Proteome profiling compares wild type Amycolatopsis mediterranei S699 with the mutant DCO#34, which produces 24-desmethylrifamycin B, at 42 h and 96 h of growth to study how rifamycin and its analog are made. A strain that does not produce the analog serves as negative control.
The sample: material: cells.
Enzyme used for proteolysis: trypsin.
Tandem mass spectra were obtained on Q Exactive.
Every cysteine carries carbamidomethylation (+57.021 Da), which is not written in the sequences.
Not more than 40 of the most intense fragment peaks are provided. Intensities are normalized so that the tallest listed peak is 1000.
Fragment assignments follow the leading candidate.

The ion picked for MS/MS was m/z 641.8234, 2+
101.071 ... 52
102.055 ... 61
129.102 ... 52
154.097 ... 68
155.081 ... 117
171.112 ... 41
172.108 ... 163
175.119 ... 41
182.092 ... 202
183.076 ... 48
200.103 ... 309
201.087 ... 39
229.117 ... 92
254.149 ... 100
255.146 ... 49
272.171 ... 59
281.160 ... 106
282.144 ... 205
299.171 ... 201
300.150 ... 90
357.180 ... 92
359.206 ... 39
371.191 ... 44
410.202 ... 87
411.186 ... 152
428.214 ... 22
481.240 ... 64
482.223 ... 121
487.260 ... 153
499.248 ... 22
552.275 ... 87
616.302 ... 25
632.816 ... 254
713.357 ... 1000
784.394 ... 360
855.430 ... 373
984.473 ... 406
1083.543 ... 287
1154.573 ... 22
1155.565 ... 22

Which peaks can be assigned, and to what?
101.071 a1 | 102.055 imm. E | 171.112 int(AV) | 172.108 a2 | 175.119 y1 | 182.092 b2-H2O | 183.076 b2-NH3 | 200.103 b2 | 201.087 int(EA) | 229.117 int(VE) | 255.146 y2-NH3 | 272.171 y2 | 281.160 b3-H2O | 282.144 b3-NH3 | 299.171 b3 | 357.180 y7 2+ | 359.206 y3 | 371.191 int(AVEA) | 410.202 b4-H2O | 411.186 b4-NH3 | 428.214 b4 | 481.240 b5-H2O | 482.223 b5-NH3 | 487.260 y5 | 499.248 b5 | 552.275 b6-H2O | 616.302 y6 | 632.816 precursor-H2O 2+ | 713.357 y7 | 784.394 y8 | 855.430 y9 | 984.473 y10 | 1083.543 y11 | 1154.573 y12

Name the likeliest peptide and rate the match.
QAVEAAPEGASPR, firm

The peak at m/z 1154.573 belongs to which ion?
The ion at m/z 1154.573 is y12, corresponding to the last 12 residues (AVEAAPEGASPR), charge 1+.